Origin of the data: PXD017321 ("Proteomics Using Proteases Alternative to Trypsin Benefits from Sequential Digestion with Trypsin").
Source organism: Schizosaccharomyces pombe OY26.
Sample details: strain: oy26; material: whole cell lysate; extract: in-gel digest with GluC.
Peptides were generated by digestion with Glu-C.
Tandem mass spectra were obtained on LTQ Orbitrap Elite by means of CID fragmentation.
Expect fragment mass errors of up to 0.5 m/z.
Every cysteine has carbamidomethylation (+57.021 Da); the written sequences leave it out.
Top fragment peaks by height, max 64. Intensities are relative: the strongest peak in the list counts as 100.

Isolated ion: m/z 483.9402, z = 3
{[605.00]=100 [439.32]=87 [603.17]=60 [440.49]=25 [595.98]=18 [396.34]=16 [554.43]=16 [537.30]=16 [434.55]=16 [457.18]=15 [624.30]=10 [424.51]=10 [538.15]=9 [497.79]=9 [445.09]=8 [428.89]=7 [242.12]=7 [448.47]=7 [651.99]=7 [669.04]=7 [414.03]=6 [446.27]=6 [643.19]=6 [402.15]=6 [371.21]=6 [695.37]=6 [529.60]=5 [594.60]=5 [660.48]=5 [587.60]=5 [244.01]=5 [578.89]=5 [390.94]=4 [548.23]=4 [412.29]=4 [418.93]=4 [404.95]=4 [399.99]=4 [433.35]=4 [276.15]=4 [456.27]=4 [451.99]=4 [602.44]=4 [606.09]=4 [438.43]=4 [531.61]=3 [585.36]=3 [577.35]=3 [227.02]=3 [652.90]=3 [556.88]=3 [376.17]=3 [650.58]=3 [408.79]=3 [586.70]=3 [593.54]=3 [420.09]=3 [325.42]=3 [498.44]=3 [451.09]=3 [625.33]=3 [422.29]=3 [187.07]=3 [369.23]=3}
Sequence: LKTLGNKAYGQKE (confidence 99%)
Modifications: none
Formula: C64H108N18O20
Theoretical neutral mass: 1448.7987 Da
Mass error: +0.0 ppm
Matched intensity: 46%
Source protein: Probable mitochondrial import receptor subunit tom70 (tom70, O14217)
Taxon: Schizosaccharomyces pombe
Observed mass: 1448.799 Da
Residues whose order the peaks leave open: L1-K2, G5-K7, Y9-Q11, K12-E13
Peak assignments:
{[605.00]=100[y11++] [439.32]=87[b4-NH3+] [603.17]=60[?] [440.49]=25[b4-NH3+ isotope] [595.98]=18[y11-H2O++] [396.34]=16[?] [554.43]=16[y10++] [537.30]=16[?] [434.55]=16[?] [457.18]=15[?] [624.30]=10[y5+] [424.51]=10[?] [538.15]=9[?] [497.79]=9[y9++] [445.09]=8[?] [428.89]=7[?] [242.12]=7[b2+] [448.47]=7[?] [651.99]=7[?] [669.04]=7[?] [414.03]=6[?] [446.27]=6[?] [643.19]=6[?] [402.15]=6[?] [371.21]=6[?] [695.37]=6[y6+] [529.60]=5[?] [594.60]=5[?] [660.48]=5[?] [587.60]=5[?] [244.01]=5[?] [578.89]=5[?] [390.94]=4[?] [548.23]=4[?] [412.29]=4[?] [418.93]=4[?] [404.95]=4[?] [399.99]=4[?] [433.35]=4[?] [276.15]=4[y2+] [456.27]=4[b4+] [451.99]=4[?] [602.44]=4[?] [606.09]=4[?] [438.43]=4[?] [531.61]=3[?] [585.36]=3[?] [577.35]=3[?] [227.02]=3[?] [652.90]=3[?] [556.88]=3[?] [376.17]=3[?] [650.58]=3[?] [408.79]=3[?] [586.70]=3[?] [593.54]=3[?] [420.09]=3[?] [325.42]=3[?] [498.44]=3[?] [451.09]=3[?] [625.33]=3[y5+ isotope] [422.29]=3[?] [187.07]=3[?] [369.23]=3[?]}